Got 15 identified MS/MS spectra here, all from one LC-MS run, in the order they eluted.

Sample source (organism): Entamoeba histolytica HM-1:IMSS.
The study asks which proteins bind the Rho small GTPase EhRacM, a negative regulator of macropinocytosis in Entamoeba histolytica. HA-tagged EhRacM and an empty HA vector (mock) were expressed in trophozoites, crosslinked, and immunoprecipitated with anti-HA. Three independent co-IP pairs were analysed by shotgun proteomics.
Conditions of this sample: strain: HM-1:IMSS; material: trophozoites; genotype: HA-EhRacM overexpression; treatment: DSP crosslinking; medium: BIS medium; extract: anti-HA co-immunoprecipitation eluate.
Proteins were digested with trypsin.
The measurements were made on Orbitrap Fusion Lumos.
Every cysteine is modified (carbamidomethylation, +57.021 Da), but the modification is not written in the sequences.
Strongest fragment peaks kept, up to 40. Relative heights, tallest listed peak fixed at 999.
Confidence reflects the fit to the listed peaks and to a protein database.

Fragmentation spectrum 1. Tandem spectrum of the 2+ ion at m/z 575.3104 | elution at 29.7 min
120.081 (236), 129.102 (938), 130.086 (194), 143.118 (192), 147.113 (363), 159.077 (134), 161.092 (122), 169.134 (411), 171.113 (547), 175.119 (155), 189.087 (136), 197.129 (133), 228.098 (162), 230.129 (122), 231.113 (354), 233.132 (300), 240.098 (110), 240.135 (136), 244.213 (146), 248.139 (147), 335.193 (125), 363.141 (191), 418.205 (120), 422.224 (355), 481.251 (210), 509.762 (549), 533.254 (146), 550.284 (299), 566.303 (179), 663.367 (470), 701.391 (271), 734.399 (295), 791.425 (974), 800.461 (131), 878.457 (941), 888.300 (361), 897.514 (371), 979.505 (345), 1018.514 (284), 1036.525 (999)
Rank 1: IGTSGALQSSTK
Conf.: almost certain
Peak annotations: 147.113 = y1, 335.193 = y3, 422.224 = y4, 550.284 = y5, 663.367 = y6, 734.399 = y7, 791.425 = y8, 878.457 = y9, 979.505 = y10, 1036.525 = y11, 171.113 = b2, 129.102 = y1-H2O, 130.086 = y1-NH3, 533.254 = y5-NH3, 481.251 = y10-H2O++, 1018.514 = y11-H2O, 509.762 = y11-H2O++, 143.118 = a2, 566.303 = precursor-H2O++, 159.077 = int(GT), 161.092 = int(TS-CO), 189.087 = int(TS)

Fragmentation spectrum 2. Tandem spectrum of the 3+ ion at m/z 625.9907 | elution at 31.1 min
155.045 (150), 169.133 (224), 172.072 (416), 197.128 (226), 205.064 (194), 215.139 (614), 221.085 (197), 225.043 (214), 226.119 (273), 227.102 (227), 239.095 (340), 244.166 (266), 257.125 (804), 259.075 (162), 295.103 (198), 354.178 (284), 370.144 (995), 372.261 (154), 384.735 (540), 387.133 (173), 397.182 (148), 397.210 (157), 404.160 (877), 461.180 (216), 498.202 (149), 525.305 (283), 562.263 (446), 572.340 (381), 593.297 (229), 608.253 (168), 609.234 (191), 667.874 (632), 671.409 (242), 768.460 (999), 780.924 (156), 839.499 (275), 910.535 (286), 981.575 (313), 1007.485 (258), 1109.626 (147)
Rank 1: GNSGPEPQQAAAPVAEKPK
Conf.: almost certain
Peak annotations: 244.166 = y2, 372.261 = y3, 572.340 = y5, 671.409 = y6, 768.460 = y7, 384.735 = y7++, 839.499 = y8, 910.535 = y9, 981.575 = y10, 1109.626 = y11, 667.874 = y13++, 780.924 = y15++, 172.072 = b2, 155.045 = b2-NH3, 354.178 = int(PQQ), 397.210 = int(PVAE), 525.305 = int(PVAEK)

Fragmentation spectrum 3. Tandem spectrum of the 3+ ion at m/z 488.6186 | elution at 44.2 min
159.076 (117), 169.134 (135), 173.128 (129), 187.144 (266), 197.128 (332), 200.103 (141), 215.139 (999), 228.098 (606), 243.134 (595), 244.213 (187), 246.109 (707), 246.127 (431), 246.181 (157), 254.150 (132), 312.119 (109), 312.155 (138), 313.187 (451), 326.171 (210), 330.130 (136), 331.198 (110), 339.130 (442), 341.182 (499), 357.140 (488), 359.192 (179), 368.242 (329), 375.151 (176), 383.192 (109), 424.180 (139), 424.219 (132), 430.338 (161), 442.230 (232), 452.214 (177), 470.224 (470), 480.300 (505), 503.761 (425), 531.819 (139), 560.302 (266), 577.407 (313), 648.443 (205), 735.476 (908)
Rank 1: CIKPQLHELVVK
Conf.: highly likely
Peak annotations: 246.181 = y2, 173.128 = y3++, 531.819 = y9++, 503.761 = b8++, 560.302 = b9++, 246.127 = a2

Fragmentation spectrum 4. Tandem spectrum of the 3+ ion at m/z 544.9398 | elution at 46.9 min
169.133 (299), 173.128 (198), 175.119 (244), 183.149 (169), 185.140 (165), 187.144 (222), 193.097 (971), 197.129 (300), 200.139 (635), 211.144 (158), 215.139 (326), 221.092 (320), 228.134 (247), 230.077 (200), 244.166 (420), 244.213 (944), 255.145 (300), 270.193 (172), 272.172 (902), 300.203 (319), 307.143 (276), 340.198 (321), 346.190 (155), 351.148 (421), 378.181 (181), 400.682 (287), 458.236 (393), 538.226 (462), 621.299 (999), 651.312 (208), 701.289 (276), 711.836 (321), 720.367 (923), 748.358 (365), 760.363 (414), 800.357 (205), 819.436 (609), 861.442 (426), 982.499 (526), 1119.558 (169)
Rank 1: LPSSEHYVVYGEPR
Conf.: almost certain
Peak annotations: 175.119 = y1, 272.172 = y2, 458.236 = y4, 621.299 = y5, 720.367 = y6, 819.436 = y7, 982.499 = y8, 1119.558 = y9, 711.836 = y12++, 760.363 = y13++, 211.144 = b2, 651.312 = b6, 255.145 = y2-NH3, 183.149 = a2, 193.097 = int(YG-CO), 221.092 = int(YG), 538.226 = int(PSSEH), 701.289 = int(PSSEHY)

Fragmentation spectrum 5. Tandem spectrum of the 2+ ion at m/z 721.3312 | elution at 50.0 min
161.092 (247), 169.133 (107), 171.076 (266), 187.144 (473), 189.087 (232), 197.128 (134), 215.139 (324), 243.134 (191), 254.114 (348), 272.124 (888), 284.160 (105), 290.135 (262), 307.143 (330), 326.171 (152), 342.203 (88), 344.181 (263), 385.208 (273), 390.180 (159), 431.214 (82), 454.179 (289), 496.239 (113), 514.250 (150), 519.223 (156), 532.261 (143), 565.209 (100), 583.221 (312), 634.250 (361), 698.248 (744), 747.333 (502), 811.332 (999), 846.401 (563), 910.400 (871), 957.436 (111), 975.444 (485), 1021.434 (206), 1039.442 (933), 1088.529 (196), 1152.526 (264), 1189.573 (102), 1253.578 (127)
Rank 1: TSTLEVIDEM[+15.9949]CK
Conf.: almost certain
Peak annotations: 307.143 = y2, 454.179 = y3, 583.221 = y4, 698.248 = y5, 811.332 = y6, 910.400 = y7, 1039.442 = y8, 1152.526 = y9, 1253.578 = y10, 189.087 = b2, 290.135 = b3, 532.261 = b5, 390.180 = y3-CH4SO, 519.223 = y4-CH4SO, 565.209 = y4-H2O, 634.250 = y5-CH4SO, 747.333 = y6-CH4SO, 846.401 = y7-CH4SO, 975.444 = y8-CH4SO, 1021.434 = y8-H2O, 1088.529 = y9-CH4SO, 1189.573 = y10-CH4SO, 171.076 = b2-H2O, 272.124 = b3-H2O, 385.208 = b4-H2O, 514.250 = b5-H2O, 161.092 = a2, 187.144 = int(TL-CO), 197.128 = int(TL-H2O), 215.139 = int(TL), 243.134 = int(LE), 326.171 = int(TLE-H2O), 342.203 = int(LEV), 344.181 = int(TLE), 431.214 = int(STLE)

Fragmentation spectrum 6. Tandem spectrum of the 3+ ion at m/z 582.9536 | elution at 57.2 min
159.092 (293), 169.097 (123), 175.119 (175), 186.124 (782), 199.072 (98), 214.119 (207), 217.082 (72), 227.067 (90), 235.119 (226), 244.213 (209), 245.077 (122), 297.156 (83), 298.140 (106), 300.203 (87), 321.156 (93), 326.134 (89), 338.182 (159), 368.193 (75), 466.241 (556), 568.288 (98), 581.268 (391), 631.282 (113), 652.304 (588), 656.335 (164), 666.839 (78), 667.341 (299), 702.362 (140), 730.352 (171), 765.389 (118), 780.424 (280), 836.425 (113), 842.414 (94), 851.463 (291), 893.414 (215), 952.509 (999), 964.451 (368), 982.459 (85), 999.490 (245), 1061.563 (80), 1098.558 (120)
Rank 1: EDVAPHVYAIADGAYR
Conf.: almost certain
Peak annotations: 175.119 = y1, 338.182 = y2, 466.241 = y4, 581.268 = y5, 652.304 = y6, 765.389 = y7, 836.425 = y8, 999.490 = y9, 1098.558 = y10, 666.839 = y12++, 702.362 = y13++, 245.077 = b2, 982.459 = b9, 321.156 = y2-NH3, 227.067 = b2-H2O, 326.134 = b3-H2O, 631.282 = b6-H2O, 730.352 = b7-H2O, 893.414 = b8-H2O, 964.451 = b9-H2O, 217.082 = a2, 169.097 = int(AP), 235.119 = int(PH), 568.288 = int(PHVYA)
Apparently also in the isolation window: NVTALSLEYR, charge 2, m/z 583.32; its peaks: 214.119 = b2, 667.341 = y5, 780.424 = y6, 851.463 = y7, 952.509 = y8

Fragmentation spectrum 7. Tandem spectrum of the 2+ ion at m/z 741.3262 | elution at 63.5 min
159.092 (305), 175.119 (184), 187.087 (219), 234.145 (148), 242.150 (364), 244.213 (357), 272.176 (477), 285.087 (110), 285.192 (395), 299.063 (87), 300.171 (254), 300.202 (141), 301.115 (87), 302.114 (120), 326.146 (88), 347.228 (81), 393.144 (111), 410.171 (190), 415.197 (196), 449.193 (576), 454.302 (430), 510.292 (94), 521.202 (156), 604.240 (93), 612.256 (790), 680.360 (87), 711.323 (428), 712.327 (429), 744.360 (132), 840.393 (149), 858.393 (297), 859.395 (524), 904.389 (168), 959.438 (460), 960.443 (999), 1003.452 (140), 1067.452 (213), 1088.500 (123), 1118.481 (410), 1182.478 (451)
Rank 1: LWDYCSM[+15.9949]YLSK
Conf.: almost certain
Peak annotations: 234.145 = y2, 347.228 = y3, 510.292 = y4, 744.360 = y6, 904.389 = y7, 1067.452 = y8, 1182.478 = y9, 300.171 = b2, 415.197 = b3, 680.360 = y6-CH4SO, 840.393 = y7-CH4SO, 1003.452 = y8-CH4SO, 1118.481 = y9-CH4SO, 272.176 = a2, 159.092 = imm. W

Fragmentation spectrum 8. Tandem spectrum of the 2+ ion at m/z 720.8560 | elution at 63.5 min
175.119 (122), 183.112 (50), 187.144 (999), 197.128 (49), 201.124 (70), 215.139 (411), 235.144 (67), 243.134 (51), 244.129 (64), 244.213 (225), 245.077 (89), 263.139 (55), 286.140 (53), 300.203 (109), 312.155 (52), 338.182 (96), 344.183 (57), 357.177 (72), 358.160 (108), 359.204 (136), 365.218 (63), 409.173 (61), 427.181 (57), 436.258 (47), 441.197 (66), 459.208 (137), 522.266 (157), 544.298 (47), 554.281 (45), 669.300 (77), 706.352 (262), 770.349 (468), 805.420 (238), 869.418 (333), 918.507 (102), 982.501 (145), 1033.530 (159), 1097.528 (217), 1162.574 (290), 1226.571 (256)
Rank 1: TLEDLVTM[+15.9949]YPSR
Conf.: almost certain
Peak annotations: 175.119 = y1, 359.204 = y3, 522.266 = y4, 669.300 = y5, 770.349 = y6, 869.418 = y7, 982.501 = y8, 1097.528 = y9, 1226.571 = y10, 215.139 = b2, 344.183 = b3, 459.208 = b4, 706.352 = y6-CH4SO, 805.420 = y7-CH4SO, 918.507 = y8-CH4SO, 1033.530 = y9-CH4SO, 1162.574 = y10-CH4SO, 197.128 = b2-H2O, 441.197 = b4-H2O, 554.281 = b5-H2O, 187.144 = a2, 183.112 = int(VT-H2O), 201.124 = int(VT), 243.134 = int(LE), 245.077 = int(ED), 358.160 = int(LED)

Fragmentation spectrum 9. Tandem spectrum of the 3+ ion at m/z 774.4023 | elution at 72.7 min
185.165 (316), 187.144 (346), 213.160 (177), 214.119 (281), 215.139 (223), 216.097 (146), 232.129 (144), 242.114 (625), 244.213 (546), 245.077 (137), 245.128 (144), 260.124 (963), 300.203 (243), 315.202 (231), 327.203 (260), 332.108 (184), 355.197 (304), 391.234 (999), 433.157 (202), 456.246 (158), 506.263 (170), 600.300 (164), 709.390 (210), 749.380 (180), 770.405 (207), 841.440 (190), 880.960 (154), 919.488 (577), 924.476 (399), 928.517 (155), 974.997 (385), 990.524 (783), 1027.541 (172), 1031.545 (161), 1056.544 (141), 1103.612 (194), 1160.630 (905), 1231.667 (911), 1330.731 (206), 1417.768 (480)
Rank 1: TGTLTSDEVSVAGIAGLKDDPFK
Conf.: almost certain
Peak annotations: 391.234 = y3, 506.263 = y4, 749.380 = y6, 919.488 = y8, 990.524 = y9, 1103.612 = y10, 1160.630 = y11, 1231.667 = y12, 1330.731 = y13, 1417.768 = y14, 709.390 = y14++, 880.960 = y17++, 924.476 = y18++, 974.997 = y19++, 1031.545 = y20++, 260.124 = b3, 242.114 = b3-H2O, 355.197 = b4-H2O, 456.246 = b5-H2O, 232.129 = a3, 187.144 = int(TL-CO), 215.139 = int(TL), 245.077 = int(DE), 245.128 = int(PF), 332.108 = int(SDE), 433.157 = int(TSDE)

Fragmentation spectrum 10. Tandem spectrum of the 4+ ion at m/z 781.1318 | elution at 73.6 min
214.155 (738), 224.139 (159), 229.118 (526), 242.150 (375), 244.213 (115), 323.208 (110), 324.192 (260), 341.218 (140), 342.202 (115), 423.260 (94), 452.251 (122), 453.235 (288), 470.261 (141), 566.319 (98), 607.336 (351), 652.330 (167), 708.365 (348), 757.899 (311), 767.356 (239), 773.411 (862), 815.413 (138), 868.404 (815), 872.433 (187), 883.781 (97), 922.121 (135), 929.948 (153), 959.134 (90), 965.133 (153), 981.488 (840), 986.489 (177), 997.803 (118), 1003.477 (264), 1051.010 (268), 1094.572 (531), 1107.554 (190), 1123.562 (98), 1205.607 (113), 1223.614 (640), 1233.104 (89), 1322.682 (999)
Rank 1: LDEDAINHLELDNDVSDGRIEEIINNR
Conf.: almost certain
Peak annotations: 607.336 = y10++, 708.365 = y12++, 757.899 = y13++, 815.413 = y14++, 872.433 = y15++, 929.948 = y16++, 986.489 = y17++, 1051.010 = y18++, 1107.554 = y19++, 1233.104 = y21++, 883.781 = y23+++, 922.121 = y24+++, 965.133 = y25+++, 1003.477 = y26+++, 229.118 = b2, 341.218 = int(IIN), 470.261 = int(EIIN)

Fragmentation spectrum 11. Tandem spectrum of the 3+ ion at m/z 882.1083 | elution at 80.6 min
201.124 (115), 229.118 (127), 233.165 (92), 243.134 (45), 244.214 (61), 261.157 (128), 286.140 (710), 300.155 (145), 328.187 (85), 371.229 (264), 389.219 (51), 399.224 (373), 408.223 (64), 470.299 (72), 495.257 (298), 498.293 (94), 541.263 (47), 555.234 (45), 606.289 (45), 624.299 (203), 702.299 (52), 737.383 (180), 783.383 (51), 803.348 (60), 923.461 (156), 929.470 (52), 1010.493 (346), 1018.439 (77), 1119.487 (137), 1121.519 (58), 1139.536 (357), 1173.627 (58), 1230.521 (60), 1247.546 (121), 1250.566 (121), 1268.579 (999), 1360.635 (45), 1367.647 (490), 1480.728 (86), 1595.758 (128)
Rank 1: FIQPIDSQIELIQTNTTFCGYR
Conf.: highly likely
Peak annotations: 555.234 = y4, 702.299 = y5, 803.348 = y6, 1018.439 = y8, 1119.487 = y9, 1247.546 = y10, 1360.635 = y11, 261.157 = b2, 389.219 = b3, 929.470 = b8, 1230.521 = y10-NH3, 233.165 = a2

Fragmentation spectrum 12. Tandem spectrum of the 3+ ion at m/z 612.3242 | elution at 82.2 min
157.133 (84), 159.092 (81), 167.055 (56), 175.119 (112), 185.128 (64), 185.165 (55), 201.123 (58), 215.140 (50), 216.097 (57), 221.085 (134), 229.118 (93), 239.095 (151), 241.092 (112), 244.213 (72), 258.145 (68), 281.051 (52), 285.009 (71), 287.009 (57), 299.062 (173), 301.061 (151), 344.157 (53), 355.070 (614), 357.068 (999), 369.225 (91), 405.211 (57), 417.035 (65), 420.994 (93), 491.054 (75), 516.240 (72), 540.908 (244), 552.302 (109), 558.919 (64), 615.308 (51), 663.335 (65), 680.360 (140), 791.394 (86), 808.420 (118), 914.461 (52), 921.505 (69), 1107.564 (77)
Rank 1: ATSQQVIDALQQYIEK
Conf.: highly likely
Peak annotations: 552.302 = y4, 680.360 = y5, 808.420 = y6, 921.505 = y7, 1107.564 = y9, 516.240 = b5, 615.308 = b6, 914.461 = b9, 258.145 = y2-H2O, 663.335 = y5-NH3, 791.394 = y6-NH3

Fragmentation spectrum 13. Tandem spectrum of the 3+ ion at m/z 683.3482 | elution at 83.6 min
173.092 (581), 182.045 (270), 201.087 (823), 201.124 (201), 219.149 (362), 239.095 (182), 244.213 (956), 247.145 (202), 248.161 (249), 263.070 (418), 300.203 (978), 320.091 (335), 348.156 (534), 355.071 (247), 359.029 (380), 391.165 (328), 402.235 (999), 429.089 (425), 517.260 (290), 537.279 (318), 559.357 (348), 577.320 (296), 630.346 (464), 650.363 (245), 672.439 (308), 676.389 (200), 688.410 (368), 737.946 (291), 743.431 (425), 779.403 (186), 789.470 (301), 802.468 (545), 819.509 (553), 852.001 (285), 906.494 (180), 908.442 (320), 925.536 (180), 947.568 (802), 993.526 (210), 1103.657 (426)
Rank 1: GHTQLIEEFSYLIDPTGK
Conf.: almost certain
Peak annotations: 402.235 = y4, 517.260 = y5, 630.346 = y6, 743.431 = y7, 906.494 = y8, 993.526 = y9, 537.279 = b5, 650.363 = b6, 779.403 = b7, 908.442 = b8

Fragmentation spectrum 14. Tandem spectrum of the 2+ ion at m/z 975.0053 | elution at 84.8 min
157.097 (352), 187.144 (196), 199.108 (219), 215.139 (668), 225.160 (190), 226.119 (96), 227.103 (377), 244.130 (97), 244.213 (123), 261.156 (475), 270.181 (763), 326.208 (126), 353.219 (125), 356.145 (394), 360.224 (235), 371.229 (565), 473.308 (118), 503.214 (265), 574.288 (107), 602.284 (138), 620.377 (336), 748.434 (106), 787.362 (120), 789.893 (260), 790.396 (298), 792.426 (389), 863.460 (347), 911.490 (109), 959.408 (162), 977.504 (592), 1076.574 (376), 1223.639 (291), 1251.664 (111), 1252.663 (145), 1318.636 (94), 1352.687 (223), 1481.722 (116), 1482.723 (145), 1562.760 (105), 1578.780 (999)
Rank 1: GVLTPEEFVNAGDFLVNK
Conf.: almost certain
Peak annotations: 261.156 = y2, 360.224 = y3, 473.308 = y4, 620.377 = y5, 792.426 = y7, 863.460 = y8, 977.504 = y9, 1076.574 = y10, 1223.639 = y11, 1352.687 = y12, 1481.722 = y13, 1578.780 = y14, 789.893 = y14++, 157.097 = b2, 270.181 = b3, 371.229 = b4, 244.130 = y2-NH3, 353.219 = b4-H2O, 187.144 = int(LT-CO), 199.108 = int(TP), 215.139 = int(LT), 227.103 = int(PE), 356.145 = int(PEE), 503.214 = int(PEEF), 602.284 = int(PEEFV), 790.396 = y14++ M+1, 1482.723 = y13 M+1

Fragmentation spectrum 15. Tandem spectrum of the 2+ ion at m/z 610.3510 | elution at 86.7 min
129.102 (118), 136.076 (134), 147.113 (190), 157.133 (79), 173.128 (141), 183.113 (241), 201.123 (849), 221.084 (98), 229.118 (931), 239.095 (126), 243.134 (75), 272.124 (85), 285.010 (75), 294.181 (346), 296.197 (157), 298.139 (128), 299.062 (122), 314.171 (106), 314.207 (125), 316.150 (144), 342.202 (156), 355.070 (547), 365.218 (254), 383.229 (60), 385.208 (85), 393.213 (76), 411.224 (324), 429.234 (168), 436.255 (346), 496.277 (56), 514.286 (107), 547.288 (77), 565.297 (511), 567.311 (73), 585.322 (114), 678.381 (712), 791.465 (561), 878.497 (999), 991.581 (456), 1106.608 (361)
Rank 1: LDLSLIEAAFK
Conf.: almost certain
Peak annotations: 147.113 = y1, 294.181 = y2, 365.218 = y3, 436.255 = y4, 565.297 = y5, 678.381 = y6, 791.465 = y7, 878.497 = y8, 991.581 = y9, 1106.608 = y10, 229.118 = b2, 342.202 = b3, 429.234 = b4, 129.102 = y1-H2O, 547.288 = y5-H2O, 411.224 = b4-H2O, 201.123 = a2, 314.207 = a3, 243.134 = int(IE), 272.124 = int(EAA), 298.139 = int(DLS-H2O), 314.171 = int(IEA), 316.150 = int(DLS), 385.208 = int(IEAA)